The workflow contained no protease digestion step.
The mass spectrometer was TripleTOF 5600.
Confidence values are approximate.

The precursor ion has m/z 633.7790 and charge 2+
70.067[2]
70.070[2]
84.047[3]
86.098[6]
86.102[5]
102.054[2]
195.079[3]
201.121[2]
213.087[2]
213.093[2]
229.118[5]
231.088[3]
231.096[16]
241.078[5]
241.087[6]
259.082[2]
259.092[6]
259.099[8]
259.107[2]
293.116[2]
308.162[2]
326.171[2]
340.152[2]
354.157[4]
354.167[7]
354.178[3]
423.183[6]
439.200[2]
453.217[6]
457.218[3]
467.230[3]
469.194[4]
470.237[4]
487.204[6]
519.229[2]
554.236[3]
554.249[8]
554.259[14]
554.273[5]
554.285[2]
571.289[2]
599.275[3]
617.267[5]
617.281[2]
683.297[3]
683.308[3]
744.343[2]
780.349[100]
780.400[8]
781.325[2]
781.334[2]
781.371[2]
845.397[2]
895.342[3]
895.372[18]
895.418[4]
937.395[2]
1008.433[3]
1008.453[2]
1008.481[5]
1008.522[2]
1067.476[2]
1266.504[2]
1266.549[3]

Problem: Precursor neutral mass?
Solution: Result 1265.543 Da; calc: (m/z − 1.00728) × 2.

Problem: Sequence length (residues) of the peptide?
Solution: Length: 10 residues.

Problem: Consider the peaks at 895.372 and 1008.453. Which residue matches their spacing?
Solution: The gap comes to 113.081. The residue that fits is leucine or isoleucine (L/I), residue mass 113.084.

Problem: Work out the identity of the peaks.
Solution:
* 467.230 = y3 +REY
* 554.259 = y4 +S
* 683.297 = y5 +E
* 780.349 = y6 +P
* 895.372 = y7 +D
* 1008.453 = y8 +L
* 259.092 = b2 +EE
* 487.204 = b4 +LD
* 293.116 = y2-H2O
* 241.078 = b2-H2O
* 354.167 = b3-H2O
* 469.194 = b4-H2O
* 1067.476 = b9-H2O
* 102.054 = a1
* 231.096 = a2
* 1266.549 = precursor
* 201.121 = int LD-CO
* 213.087 = int DP
* 229.118 = int LD
* 326.171 = int LDP
* 470.237 = int PESR
* 599.275 = int PESRE
* 70.067 = immonium P
* 86.098 = immonium L/I

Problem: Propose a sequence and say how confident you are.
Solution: EELDPESREY
Probability: 0.99

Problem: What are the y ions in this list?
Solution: y3, y4, y5, y6, y7 and y8.

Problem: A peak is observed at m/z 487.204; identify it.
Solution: m/z 487.204 represents b4, namely the first 4 residues (EELD), charge 1+.

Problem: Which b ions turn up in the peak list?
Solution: b2 and b4.

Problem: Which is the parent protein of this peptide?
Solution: Large ribosomal subunit protein mL54 (MRPL54, Q6P161), residues 108 to 117.